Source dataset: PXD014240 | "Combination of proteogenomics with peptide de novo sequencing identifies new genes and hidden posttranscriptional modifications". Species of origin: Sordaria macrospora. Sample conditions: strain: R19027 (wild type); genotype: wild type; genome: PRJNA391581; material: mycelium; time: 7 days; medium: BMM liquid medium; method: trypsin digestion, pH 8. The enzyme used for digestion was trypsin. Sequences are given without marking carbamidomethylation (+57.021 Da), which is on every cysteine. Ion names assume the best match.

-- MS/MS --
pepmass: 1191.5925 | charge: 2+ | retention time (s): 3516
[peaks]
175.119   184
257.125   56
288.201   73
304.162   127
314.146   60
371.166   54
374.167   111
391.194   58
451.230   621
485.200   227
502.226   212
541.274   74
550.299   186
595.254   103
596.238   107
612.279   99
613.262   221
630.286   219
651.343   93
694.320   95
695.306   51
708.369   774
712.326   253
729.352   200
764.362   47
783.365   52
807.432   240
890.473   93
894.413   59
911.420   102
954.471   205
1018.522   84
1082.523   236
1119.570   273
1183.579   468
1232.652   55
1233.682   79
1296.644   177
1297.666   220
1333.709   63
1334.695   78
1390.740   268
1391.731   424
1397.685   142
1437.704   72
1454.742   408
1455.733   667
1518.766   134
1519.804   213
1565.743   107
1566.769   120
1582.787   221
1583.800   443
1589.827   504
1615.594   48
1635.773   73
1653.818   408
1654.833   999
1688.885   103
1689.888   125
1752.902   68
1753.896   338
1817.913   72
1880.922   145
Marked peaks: 175.12 [y1], 304.16 [y2], 451.23 [y3], 550.30 [y4], 651.34 [y5], 708.37 [y6], 807.43 [y7], 954.47 [y8], 1082.52 [y9], 1183.58 [y10], 1296.64 [y11], 1454.74 [y13], 1582.79 [y14], 1653.82 [y15], 1752.90 [y16], 374.17 [b4], 502.23 [b5], 630.29 [b6], 729.35 [b7], 890.47 [y8-CH4SO], 1333.71 [y12-CH4SO], 1390.74 [y13-CH4SO], 1437.70 [y13-NH3], 1565.74 [y14-NH3], 1589.83 [y15-CH4SO], 485.20 [b5-NH3], 612.28 [b6-H2O], 613.26 [b6-NH3], 712.33 [b7-NH3], 783.37 [b8-NH3], 911.42 [b9-NH3], 257.13 [int QQ], 314.15 [int ANQ], 371.17 [int NQQ]
Interpretation: STANQQVAQGTLTQM(ox)VGTVFER
Probability: 99%
Modifications: oxidation on M15; Elemental formula: C99H164N30O36S; Theoretical neutral mass: 2381.1645 Da; Precursor error: +2.5 ppm; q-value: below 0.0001; Observed mass: 2381.170 Da; Order not fixed by the main ion series: S1-N4, G10-T11